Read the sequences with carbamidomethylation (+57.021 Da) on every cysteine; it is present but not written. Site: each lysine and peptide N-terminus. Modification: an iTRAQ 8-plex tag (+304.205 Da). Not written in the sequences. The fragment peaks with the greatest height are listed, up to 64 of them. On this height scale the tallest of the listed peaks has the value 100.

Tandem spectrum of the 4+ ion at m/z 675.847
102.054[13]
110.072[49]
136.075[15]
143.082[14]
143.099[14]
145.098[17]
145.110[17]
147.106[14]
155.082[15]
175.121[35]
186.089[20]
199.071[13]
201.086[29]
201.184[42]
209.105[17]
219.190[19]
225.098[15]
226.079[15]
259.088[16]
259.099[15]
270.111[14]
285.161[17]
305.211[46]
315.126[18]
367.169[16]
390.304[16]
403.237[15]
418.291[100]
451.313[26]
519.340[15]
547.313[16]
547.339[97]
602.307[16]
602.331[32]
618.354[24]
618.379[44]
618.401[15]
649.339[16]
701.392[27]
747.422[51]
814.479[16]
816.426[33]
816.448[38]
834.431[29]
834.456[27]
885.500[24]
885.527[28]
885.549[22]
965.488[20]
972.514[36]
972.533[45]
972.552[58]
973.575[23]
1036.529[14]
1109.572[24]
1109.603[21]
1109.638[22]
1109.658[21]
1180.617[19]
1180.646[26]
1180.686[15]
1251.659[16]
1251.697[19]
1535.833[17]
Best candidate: IEAESMAENAVAAHSALVAQVER [99%]
Modifications: only the fixed ones
Monoisotopic mass: 2699.3855 Da
Intensity explained: 56%
Cleavages seen: 18 of 22
Marked peaks:
ion	m/z
immonium E	102.054
immonium H	110.072
internal AA	143.082
y1	175.121
internal NA	186.089
internal EA	201.086
internal AH	209.105
internal HS	225.098
whole tag	305.211
a1	390.304
y3	403.237
b1	418.291
a2	519.340
b2	547.339
y5	602.331
b3	618.379
y6	701.392
b4	747.422
y7	814.479
b5-H2O	816.448
b5	834.456
y8	885.527
b6	965.488
y9	972.552
b7	1036.529
y10	1109.603
y11	1180.646
y12	1251.697
y15	1535.833

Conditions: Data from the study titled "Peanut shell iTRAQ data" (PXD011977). Sample organism: Arachis hypogaea. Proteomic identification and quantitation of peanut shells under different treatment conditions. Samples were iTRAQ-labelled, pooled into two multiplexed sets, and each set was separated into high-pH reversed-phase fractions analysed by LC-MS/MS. Conditions of this sample: run type: fraction series; material: shell; extract: high-pH reversed-phase peptide fraction; itraq channels: mixed treatment conditions. Cleaved with trypsin. Mass spectrometer: TripleTOF 5600.